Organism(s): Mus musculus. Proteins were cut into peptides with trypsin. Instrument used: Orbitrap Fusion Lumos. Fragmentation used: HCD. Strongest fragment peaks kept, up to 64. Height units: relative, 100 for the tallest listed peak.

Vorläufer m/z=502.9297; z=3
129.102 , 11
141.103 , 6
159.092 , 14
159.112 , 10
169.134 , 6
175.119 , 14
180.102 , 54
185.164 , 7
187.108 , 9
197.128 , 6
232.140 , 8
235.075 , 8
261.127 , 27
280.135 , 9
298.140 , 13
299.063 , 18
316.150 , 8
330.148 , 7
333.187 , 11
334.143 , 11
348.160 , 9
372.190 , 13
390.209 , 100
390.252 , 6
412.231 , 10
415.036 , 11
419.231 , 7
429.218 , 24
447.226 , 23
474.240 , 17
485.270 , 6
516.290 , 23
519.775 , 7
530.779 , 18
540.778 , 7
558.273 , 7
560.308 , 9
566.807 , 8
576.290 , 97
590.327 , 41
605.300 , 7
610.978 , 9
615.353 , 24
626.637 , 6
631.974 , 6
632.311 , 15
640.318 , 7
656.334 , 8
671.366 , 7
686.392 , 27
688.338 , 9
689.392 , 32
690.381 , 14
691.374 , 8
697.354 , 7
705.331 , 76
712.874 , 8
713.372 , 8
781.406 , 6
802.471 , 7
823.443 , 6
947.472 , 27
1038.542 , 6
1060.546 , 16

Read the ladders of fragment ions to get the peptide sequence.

The precursor is at m/z 502.9297, its charge is 3+, and its neutral mass is 1505.767 Da.

From the C-terminus, the y series, with water plus one proton (19.018) as its origin:
y1 175.119: +156.101 = R
y2 232.140: +57.021 = G
y3 333.187: +101.047 = T
y4 390.209: +57.022 = G
y5 576.290: +186.081 = W
y6 705.331: +129.041 = E
y? 947.472: +242.141 = a gap, perhaps E + L/I, or K + N
y? 1060.546: +113.074 = L/I
Step from the last y ion to MH+: 446.23 = an open gap

b-ion ladder, read starting at the N-terminus, from a single proton (1.007):
b2 261.127: +260.120 = a gap, perhaps L/I + M(+15.99), or P + Y
b3 348.160: +87.033 = S
b4 447.226: +99.066 = V
b5 560.308: +113.082 = L/I

Together the steps give [260.120]SVL[242.141]EWGTGR, with each open stretch written as its mass. Each L may be isoleucine.

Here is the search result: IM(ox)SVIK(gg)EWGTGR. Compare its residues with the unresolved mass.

Gap 260.120 -> IM(ox) (260.119)
Gap 242.141 -> K(gg) (242.138)
Peptide mass: 1505.766 Da (calculated).

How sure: very high, 99%
Ions assigned: {"W immonium": 159.092, "internal-SV-CO": 159.112, "y1": 175.119, "internal-SV": 187.108, "b2-CH4SO": 197.128, "y2": 232.140, "internal-M(ox)S": 235.075, "b2": 261.127, "y5-NH3++": 280.135, "b3-H2O": 330.148, "y3": 333.187, "internal-M(ox)SV": 334.143, "b3": 348.160, "internal-K(gg)E": 372.190, "y4": 390.209, "a4": 419.231, "b4-H2O": 429.218, "b4": 447.226, "y7++": 474.240, "internal-IK(gg)E": 485.270, "y8++": 530.779, "y5-H2O": 558.273, "b5": 560.308, "y5": 576.290, "y11-H2O++": 688.338, "y11++": 697.354, "y6": 705.331, "y7": 947.472, "y8": 1060.546}